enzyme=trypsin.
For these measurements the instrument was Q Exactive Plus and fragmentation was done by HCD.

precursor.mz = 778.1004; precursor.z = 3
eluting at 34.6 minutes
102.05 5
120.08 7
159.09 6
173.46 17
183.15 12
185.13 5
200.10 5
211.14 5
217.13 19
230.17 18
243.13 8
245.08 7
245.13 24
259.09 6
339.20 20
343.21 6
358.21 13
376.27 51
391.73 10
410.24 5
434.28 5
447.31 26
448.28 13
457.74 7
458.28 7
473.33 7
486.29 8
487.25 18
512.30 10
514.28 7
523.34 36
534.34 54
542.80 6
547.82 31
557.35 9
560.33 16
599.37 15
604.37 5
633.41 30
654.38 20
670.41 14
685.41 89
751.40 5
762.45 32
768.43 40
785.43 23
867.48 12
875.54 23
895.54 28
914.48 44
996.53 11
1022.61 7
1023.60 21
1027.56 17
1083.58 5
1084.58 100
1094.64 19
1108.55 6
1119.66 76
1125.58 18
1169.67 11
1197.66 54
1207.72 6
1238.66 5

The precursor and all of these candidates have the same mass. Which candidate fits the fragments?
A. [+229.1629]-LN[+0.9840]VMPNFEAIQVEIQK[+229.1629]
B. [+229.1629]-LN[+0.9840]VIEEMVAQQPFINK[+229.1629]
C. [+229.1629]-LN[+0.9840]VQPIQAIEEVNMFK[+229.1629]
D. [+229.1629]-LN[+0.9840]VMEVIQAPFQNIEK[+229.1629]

[+229.1629]-LN[+0.9840]VQPIQAIEEVNMFK[+229.1629], choice C.

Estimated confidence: 98%
Fragment matches:
- immonium E, 102.05
- immonium F, 120.08
- cleaved tag, 230.17
- int. QPI, 339.20
- y1, 376.27
- int. PIQA, 410.24
- b2, 458.28
- y2, 523.34
- b3, 557.35
- y3, 654.38
- b4, 685.41
- y4-NH3, 751.40
- y4, 768.43
- y5, 867.48
- b6, 895.54
- y6, 996.53
- b7, 1023.60
- b8, 1094.64
- y7-NH3, 1108.55
- y7, 1125.58
- b9, 1207.72
- y8, 1238.66